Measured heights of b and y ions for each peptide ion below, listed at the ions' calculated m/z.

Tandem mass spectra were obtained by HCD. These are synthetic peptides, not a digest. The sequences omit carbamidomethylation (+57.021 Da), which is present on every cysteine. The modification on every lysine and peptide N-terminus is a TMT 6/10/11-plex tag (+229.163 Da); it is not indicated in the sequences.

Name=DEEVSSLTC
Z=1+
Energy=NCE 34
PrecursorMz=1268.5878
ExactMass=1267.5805
m/z;Relative;Ion
603.282;999;b3
702.351;450;b4
789.383;350;b5
876.415;350;b6
474.240;300;b2
345.197;280;b1
989.499;140;b7
1090.547;70;b8
280.096;60;y2
179.048;30;y1
$$$$

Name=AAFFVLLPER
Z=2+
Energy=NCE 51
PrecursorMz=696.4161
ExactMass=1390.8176
m/z;Relative;Ion
519.313;999;b3
666.381;699;b4
372.244;649;b2
175.119;529;y1
301.207;470;b1
401.214;160;y3
765.450;160;b5
514.298;50;y4
304.162;30;y2
627.382;30;y5
437.263;20;y7++
726.451;20;y6
873.519;20;y7
878.534;20;b6
$$$$

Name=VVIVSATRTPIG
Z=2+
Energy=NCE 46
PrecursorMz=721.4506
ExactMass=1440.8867
m/z;Relative;Ion
329.239;999;b1
428.307;839;b2
541.391;549;b3
286.176;260;y3
640.460;250;b4
727.492;160;b5
189.123;70;y2
1113.663;70;y11
387.224;60;y4
901.510;60;y9
798.529;50;b6
802.442;50;y8
1014.594;50;y10
543.325;40;y5
899.576;40;b7
528.342;30;b8++
644.373;20;y6
715.410;20;y7
358.208;10;y7++
$$$$